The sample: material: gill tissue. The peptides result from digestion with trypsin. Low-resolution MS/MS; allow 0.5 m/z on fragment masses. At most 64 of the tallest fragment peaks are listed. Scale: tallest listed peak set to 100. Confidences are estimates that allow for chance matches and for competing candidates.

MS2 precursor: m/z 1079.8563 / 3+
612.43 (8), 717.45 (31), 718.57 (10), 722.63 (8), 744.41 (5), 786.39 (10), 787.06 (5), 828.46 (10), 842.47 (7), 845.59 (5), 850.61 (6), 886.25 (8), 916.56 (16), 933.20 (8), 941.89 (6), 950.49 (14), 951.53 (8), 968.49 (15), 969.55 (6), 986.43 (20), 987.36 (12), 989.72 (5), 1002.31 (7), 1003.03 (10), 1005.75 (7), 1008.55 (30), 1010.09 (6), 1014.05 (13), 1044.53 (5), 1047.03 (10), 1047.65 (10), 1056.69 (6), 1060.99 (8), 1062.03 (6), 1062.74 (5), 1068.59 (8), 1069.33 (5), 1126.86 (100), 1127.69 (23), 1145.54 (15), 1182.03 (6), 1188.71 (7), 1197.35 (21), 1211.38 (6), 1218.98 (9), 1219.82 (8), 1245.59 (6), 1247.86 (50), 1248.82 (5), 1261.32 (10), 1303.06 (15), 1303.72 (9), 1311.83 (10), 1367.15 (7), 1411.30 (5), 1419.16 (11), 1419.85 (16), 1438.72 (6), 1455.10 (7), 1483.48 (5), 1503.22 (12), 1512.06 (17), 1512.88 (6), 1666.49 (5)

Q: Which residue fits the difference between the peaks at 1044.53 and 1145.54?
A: The residue mass of threonine (T) is 101.05, which matches the gap of 101.01.

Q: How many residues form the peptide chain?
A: A total of 31 residues.

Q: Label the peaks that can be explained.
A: y6 717.45, y6 isotope 718.57, y13^2+ 722.63, b8 744.41, y14^2+ 786.39, y7-NH3 828.46, y7 845.59, y15^2+ 850.61, y16^2+ 886.25, y8 916.56, b11-H2O 968.49, b11-H2O isotope 969.55, b11 986.43, b11 isotope 987.36, y29^3+ 1008.55, y18^2+ 1014.05, y9 1044.53, b21^2+ 1047.03, y20^2+ 1126.86, y10 1145.54, b24^2+ 1197.35, b13 1211.38, y22^2+ 1218.98, y23^2+ 1247.86, b25^2+ 1261.32, y24^2+ 1311.83, y26^2+ 1419.16, y28^2+ 1483.48, y29^2+ 1512.06

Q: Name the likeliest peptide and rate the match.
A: SQGGASQQGGQPQQQAQQAQVTQAQPKEEKS
Reliability: 99%

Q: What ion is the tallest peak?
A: The signal at m/z 1126.86 corresponds to y20^2+, namely the last 20 residues (PQQQAQQAQVTQAQPKEEKS), charge 2+.

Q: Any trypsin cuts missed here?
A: Missed after K27 and K30; count 2.

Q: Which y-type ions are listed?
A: y6, y7, y8, y9, y10, y13, y14, y15, y16, y18, y20, y22, y23, y24, y26, y28 and y29.